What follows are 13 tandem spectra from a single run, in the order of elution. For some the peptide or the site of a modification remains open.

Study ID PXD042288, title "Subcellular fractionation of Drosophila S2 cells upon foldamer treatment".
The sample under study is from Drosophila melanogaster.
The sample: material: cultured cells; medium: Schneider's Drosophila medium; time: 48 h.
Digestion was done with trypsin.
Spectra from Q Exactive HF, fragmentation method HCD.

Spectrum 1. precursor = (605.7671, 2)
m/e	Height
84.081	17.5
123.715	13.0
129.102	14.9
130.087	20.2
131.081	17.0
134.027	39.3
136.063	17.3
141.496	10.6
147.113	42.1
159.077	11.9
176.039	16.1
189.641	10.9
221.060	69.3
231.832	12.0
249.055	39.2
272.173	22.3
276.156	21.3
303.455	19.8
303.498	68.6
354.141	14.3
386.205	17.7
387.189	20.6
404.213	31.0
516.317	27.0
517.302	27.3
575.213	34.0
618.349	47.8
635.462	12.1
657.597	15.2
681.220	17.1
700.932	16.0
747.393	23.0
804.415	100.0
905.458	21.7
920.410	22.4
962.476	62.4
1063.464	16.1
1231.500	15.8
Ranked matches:
1. C[+58.0055]SGTGETIQEK	90%
Source protein: DnaJ-like-2, isoform A (Droj2, Q9VFV9) | Protein positions: 186-196 | Species: Drosophila melanogaster | Observed mass: 1209.520 Da
Peak annotations:
imm K-NH3 84.081
y1-H2O 129.102
y1-NH3 130.087
int. GT-CO 131.081
a1 134.027
y1 147.113
int. GT 159.077
a2 221.060
b2 249.055
y2 276.156
y3-H2O 386.205
y3-NH3 387.189
y3 404.213
y4 517.302
y5 618.349
y6 747.393
y7 804.415
y8 905.458
y9 962.476

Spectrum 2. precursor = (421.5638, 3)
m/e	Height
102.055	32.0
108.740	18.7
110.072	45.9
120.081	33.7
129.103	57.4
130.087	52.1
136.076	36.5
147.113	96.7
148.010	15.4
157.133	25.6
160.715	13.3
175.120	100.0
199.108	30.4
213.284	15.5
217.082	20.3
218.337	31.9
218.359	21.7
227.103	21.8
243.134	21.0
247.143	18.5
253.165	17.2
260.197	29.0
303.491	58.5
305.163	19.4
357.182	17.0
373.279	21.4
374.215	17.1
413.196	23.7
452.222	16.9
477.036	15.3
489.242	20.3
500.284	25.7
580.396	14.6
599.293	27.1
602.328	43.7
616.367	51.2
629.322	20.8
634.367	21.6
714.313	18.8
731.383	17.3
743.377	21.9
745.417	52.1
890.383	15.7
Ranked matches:
1. LRETENM(+15.99)LIK	99%
Calculated monoisotopic mass: 1261.6700 Da | Source protein: Charged multivesicular body protein 4 (shrb, Q8T0Q4) | Protein positions: 25-34 | Species: Drosophila melanogaster | Observed mass: 1261.670 Da
Peak annotations:
imm E 102.055
y1-H2O 129.103
y1-NH3 130.087
y1 147.113
b2-NH3 253.165
y2 260.197
y3 373.279
int. M(+15.99)LI 374.215
b4 500.284
b5 629.322
y5 634.367
b6 743.377

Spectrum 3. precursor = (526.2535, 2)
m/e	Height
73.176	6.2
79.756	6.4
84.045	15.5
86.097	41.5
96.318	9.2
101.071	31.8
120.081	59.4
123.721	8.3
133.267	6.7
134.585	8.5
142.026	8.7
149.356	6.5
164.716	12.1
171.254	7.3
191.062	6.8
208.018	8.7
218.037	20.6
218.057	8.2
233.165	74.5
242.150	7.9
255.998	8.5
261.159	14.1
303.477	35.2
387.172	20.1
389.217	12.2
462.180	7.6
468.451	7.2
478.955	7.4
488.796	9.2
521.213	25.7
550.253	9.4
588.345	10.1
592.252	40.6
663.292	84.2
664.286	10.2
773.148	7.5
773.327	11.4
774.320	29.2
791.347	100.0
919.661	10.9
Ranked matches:
1. FLQAANAC[+58.0055]R	90%
Source protein: Arginine kinase 1 (Argk1, P48610) | Protein positions: 194-202 | Species: Drosophila melanogaster | Observed mass: 1050.492 Da
Peak annotations:
imm Q-NH3 84.045
imm L/I 86.097
imm Q 101.071
imm F 120.081
a2 233.165
int. LQ 242.150
b2 261.159
b3 389.217
y4 521.213
y5 592.252
y6 663.292
y7-NH3 774.320
y7 791.347

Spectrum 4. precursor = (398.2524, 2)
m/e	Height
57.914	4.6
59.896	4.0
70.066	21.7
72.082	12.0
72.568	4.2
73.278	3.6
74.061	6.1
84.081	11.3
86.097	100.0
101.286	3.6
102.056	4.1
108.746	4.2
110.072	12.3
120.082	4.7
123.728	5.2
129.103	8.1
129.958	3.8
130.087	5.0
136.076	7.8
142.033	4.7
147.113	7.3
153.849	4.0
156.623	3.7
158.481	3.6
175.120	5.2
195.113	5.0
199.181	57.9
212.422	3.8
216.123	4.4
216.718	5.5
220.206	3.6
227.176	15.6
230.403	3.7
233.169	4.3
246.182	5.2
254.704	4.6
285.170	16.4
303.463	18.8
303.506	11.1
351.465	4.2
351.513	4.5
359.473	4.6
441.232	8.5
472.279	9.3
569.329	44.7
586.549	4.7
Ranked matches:
1. LLPDPLK	70%
2. something else	30%
Observed mass: 794.490 Da
Peak annotations:
imm P 70.066
imm K-NH3 84.081
imm L/I 86.097
y1-H2O 129.103
y1-NH3 130.087
y1 147.113
a2 199.181
b2 227.176
y5++ 285.170
y4 472.279
y5 569.329

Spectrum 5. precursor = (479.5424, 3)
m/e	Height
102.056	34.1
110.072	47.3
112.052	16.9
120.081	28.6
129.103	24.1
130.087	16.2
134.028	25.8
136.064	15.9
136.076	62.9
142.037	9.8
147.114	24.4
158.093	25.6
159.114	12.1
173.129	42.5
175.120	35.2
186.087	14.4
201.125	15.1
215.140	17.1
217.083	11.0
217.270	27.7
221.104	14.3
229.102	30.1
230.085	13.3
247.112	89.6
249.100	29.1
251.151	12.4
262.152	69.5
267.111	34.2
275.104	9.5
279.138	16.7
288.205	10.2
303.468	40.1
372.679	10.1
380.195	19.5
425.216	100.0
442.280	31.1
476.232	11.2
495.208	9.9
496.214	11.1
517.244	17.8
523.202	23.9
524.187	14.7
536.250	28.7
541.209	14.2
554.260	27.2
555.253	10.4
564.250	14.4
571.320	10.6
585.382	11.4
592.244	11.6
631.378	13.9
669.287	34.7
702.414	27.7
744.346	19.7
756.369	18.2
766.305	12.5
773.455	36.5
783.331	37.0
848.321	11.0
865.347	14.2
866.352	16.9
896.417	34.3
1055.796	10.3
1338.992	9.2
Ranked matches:
1. C[+58.0055]LEHLNDEYSR	90%
Source protein: Protein misato (mst, O01939) | Protein positions: 242-252 | Species: Drosophila melanogaster | Observed mass: 1435.605 Da
Peak annotations:
imm E 102.056
imm H 110.072
a1 134.028
imm Y 136.076
y1-NH3 158.093
y1 175.120
a2 247.112
int. EH-H2O 249.100
int. HL 251.151
y2 262.152
int. EH 267.111
b2 275.104
int. LEH 380.195
y3 425.216
y8++ 517.244
b4-H2O 523.202
y4-H2O 536.250
b4 541.209
y4 554.260
y5 669.287
y6-NH3 766.305
y6 783.331
b7-H2O 865.347
y7 896.417

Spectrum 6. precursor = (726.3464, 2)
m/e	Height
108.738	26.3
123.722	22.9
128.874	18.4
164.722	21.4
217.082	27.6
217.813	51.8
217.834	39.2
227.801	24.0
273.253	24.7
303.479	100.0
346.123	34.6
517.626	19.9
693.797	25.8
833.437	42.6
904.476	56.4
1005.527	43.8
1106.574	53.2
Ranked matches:
1. TDETTAATNALESK	90%
Calculated monoisotopic mass: 1450.6787 Da | Source protein: tRNA (adenine(58)-N(1))-methyltransferase catalytic subunit TRMT61A (Trmt61, Q9VBH7) | Protein positions: 268-281 | Species: Drosophila melanogaster | Observed mass: 1450.678 Da
Peak annotations:
b2 217.082
b3 346.123
y8 833.437
y9 904.476
y10 1005.527
y11 1106.574

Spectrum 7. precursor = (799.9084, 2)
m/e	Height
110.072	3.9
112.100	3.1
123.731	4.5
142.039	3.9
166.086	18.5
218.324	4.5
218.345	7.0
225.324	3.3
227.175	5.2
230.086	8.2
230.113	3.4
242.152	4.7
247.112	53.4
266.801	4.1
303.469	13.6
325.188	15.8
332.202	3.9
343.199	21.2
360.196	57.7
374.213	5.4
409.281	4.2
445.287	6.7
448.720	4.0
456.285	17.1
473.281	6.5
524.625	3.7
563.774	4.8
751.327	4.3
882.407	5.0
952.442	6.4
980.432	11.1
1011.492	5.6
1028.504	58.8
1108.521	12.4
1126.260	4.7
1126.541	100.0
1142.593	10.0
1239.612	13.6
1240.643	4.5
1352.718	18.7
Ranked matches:
1. VM(+15.99)ILPTVTDEEAHK	60%
2. something else	40%
Observed mass: 1597.802 Da
Peak annotations:
imm H 110.072
int. IL 227.175
b2 247.112
a3 332.202
b3 360.196
int. M(+15.99)IL 374.213
b4-CH4SO 409.281
a4 445.287
b4 473.281
y10++ 563.774
y10-H2O 1108.521
y10 1126.541
y12 1352.718

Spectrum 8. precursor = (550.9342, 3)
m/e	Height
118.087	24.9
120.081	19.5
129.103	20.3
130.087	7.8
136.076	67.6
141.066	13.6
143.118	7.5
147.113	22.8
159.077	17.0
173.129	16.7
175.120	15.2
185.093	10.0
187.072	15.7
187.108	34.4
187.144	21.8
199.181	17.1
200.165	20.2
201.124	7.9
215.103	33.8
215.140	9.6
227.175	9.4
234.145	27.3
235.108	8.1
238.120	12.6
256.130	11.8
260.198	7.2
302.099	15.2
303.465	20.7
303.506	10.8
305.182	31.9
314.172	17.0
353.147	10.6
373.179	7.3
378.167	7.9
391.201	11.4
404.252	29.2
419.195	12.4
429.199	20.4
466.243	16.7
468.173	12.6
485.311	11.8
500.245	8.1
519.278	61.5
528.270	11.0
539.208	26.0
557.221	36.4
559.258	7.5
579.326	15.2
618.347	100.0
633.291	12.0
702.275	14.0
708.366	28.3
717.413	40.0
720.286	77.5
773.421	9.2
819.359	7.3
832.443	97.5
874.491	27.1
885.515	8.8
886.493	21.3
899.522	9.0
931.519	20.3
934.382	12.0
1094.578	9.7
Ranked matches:
1. ADDPSAYVDVVDVASK	99%
Calculated monoisotopic mass: 1649.7784 Da | Source protein: Clathrin heavy chain (Chc, P29742) | Protein positions: 1132-1147 | Species: Drosophila melanogaster | Observed mass: 1649.781 Da
Peak annotations:
y1-H2O 129.103
y1-NH3 130.087
imm Y 136.076
y1 147.113
a2 159.077
int. PS 185.093
b2 187.072
int. VD-CO 187.108
int. VD 215.103
y2 234.145
int. AY 235.108
int. PSA-H2O 238.120
int. PSA 256.130
b3 302.099
y3 305.182
int. VDV 314.172
int. YVD 378.167
y4 404.252
int. PSAY 419.195
int. DVVD 429.199
b5-H2O 468.173
y5 519.278
b6-H2O 539.208
b6 557.221
y6 618.347
int. PSAYVD 633.291
b7-H2O 702.275
y7 717.413
b7 720.286
b8 819.359
y8 832.443
y9 931.519
b9 934.382
y10 1094.578

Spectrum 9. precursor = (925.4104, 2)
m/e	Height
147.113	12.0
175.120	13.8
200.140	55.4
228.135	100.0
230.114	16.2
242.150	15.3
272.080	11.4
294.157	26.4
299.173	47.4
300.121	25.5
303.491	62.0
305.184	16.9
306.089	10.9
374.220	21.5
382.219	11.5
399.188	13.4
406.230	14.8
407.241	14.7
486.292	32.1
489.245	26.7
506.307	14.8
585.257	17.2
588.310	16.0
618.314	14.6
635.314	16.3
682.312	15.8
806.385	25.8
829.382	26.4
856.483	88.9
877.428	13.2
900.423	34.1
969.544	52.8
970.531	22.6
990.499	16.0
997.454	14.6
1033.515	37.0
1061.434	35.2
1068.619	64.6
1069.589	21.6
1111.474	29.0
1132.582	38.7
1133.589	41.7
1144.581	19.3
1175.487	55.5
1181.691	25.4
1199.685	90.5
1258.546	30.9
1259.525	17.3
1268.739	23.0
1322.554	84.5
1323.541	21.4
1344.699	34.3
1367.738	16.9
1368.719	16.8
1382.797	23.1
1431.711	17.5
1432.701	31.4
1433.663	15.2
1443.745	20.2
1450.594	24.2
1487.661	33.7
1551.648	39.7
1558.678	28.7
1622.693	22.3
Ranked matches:
1. NLATQFNC[+58.0055]AFM[+15.9949]ETSAK	90%
Source protein: Ras-related protein Rap1 (Rap1, P08645) | Protein positions: 133-148 | Species: Drosophila melanogaster | Observed mass: 1848.806 Da
Peak annotations:
y1 147.113
a2 200.140
b2 228.135
b3 299.173
y3 305.184
y4 406.230
y6-CH4SO 618.314
y6 682.312
y7 829.382
y8 900.423
y9 1061.434
y10-CH4SO 1111.474
y10 1175.487
y11-CH4SO 1258.546
y11 1322.554
y12 1450.594
y13-CH4SO 1487.661
y13 1551.648
y14 1622.693

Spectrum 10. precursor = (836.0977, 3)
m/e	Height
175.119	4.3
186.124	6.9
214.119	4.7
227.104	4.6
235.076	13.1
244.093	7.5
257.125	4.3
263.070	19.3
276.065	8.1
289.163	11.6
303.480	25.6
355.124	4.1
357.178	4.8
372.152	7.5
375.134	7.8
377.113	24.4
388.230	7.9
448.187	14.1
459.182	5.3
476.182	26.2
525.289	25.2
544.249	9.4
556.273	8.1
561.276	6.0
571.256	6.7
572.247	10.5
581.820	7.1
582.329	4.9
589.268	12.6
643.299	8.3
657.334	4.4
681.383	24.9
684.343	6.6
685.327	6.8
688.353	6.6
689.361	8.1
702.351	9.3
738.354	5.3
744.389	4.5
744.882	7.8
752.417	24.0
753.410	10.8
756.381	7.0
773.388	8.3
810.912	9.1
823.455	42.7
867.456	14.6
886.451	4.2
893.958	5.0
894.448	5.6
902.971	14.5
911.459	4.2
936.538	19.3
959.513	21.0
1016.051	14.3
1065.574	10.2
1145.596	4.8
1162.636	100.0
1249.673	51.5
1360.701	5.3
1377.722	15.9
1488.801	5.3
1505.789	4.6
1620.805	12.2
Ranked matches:
1. TC[+58.0055]NVLLALDQQSPEIAAGVHVNR	90%
Source protein: S-adenosylmethionine synthase (Sams, P40320) | Protein positions: 114-136 | Species: Drosophila melanogaster | Observed mass: 2505.271 Da
Peak annotations:
y1 175.119
int. NV-CO 186.124
int. NV 214.119
int. PE 227.104
a2 235.076
int. DQ 244.093
int. QQ 257.125
b2 263.070
int. C[+58.0055]N 276.065
y2 289.163
int. LDQ 357.178
int. DQQ 372.152
int. C[+58.0055]NV 375.134
b3 377.113
y3 388.230
a4 448.187
int. DQQS 459.182
b4 476.182
y4 525.289
a5 561.276
b5-H2O 571.256
b5-NH3 572.247
y11++ 581.820
b5 589.268
y6 681.383
b6-H2O 684.343
b6-NH3 685.327
y13++ 689.361
b6 702.351
y14-H2O++ 744.389
y14-NH3++ 744.882
y7 752.417
b7 773.388
y15++ 810.912
y8 823.455
y16++ 867.456
y17-H2O++ 893.958
y17-NH3++ 894.448
y17++ 902.971
y9 936.538
y18++ 959.513
y19++ 1016.051
y10 1065.574
y11-NH3 1145.596
y11 1162.636
y12 1249.673
y13-NH3 1360.701
y13 1377.722
y14 1505.789
y15 1620.805

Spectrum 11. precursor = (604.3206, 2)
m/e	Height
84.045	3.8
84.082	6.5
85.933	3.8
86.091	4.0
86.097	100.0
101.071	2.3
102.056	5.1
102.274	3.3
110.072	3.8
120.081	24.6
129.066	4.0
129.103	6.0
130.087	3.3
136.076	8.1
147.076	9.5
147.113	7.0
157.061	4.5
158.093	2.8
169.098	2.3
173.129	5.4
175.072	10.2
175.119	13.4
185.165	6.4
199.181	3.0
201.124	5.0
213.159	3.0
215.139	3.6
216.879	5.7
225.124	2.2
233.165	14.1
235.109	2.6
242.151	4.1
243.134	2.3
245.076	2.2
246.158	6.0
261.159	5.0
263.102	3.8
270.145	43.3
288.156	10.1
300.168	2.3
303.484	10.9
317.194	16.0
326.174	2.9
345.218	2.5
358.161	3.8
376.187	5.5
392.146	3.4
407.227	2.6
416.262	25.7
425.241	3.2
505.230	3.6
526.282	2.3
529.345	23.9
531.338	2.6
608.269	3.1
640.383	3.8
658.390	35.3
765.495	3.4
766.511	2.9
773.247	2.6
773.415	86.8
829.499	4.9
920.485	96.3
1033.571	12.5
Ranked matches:
1. SSLFDELVAAR	99%
Calculated monoisotopic mass: 1206.6245 Da | Source protein: EG:152A3.5 protein (Fbgn0003116;pn protein) (pn, O18399) | Protein positions: 229-239 | Species: Drosophila melanogaster | Observed mass: 1206.627 Da
Peak annotations:
imm E-H2O 84.045
imm L/I 86.097
imm E 102.056
imm F 120.081
a2 147.076
b2-H2O 157.061
y1-NH3 158.093
int. SL-CO 173.129
b2 175.072
y1 175.119
int. LV-CO 185.165
int. SL 201.124
int. LV 213.159
int. EL-CO 215.139
int. EL-H2O 225.124
int. LF-CO 233.165
int. FD-CO 235.109
int. VAA 242.151
int. EL 243.134
int. DE 245.076
y2 246.158
int. LF 261.159
int. FD 263.102
b3-H2O 270.145
b3 288.156
y3-NH3 300.168
y3 317.194
int. DEL 358.161
int. LFD 376.187
int. FDE 392.146
y4 416.262
int. LFDE 505.230
y5 529.345
y6-H2O 640.383
y6 658.390
y7 773.415
y8 920.485
y9 1033.571

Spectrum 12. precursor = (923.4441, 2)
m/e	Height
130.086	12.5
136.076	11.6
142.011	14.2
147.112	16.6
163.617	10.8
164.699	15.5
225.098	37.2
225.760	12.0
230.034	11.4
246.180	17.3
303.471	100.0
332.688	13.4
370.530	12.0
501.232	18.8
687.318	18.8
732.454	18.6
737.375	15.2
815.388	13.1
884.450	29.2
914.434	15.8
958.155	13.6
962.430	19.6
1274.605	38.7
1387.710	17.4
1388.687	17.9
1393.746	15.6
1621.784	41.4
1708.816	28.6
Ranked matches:
1. HSSFIDQFFGGTFEVK	99%
Calculated monoisotopic mass: 1844.8733 Da | Source protein: Ubiquitin carboxyl-terminal hydrolase (Usp14, Q9VKZ8) | Protein positions: 226-241 | Species: Drosophila melanogaster | Observed mass: 1844.874 Da
Peak annotations:
y1-NH3 130.086
y1 147.112
b2 225.098
y2 246.180
b6 687.318
y7 737.375
y8 884.450
prec-H2O++ 914.434
b8 962.430
y11 1274.605
y12 1387.710
y14 1621.784
y15 1708.816

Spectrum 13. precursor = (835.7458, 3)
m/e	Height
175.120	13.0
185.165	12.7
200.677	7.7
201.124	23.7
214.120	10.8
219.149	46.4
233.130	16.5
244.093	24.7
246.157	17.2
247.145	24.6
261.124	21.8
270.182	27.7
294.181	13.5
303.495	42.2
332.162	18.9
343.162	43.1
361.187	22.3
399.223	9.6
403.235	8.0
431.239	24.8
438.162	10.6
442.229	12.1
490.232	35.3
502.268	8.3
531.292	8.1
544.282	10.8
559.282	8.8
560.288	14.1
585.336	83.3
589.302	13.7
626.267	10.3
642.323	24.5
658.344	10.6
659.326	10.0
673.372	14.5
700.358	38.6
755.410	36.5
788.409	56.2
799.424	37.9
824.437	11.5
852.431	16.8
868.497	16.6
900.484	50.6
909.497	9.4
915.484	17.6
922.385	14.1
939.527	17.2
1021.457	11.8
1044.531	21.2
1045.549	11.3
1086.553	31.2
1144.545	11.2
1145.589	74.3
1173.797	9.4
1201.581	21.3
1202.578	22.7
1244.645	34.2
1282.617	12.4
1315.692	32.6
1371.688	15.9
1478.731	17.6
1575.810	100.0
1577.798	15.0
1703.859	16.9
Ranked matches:
1. EQSELGYDVIGLDWTVDPLEAR	99%
Calculated monoisotopic mass: 2504.2071 Da | Source protein: Uroporphyrinogen decarboxylase (Urod, Q9V595) | Protein positions: 266-287 | Species: Drosophila melanogaster | Observed mass: 2504.216 Da
Peak annotations:
y1 175.120
y2 246.157
int. VIG 270.182
int. IGLD 399.223
y8-NH3++ 442.229
y5 585.336
b6-H2O 626.267
y6 700.358
y7 799.424
y8 900.484
b8 922.385
b9 1021.457
y9 1086.553
y10 1201.581
y10 isotope 1202.578
y12 1371.688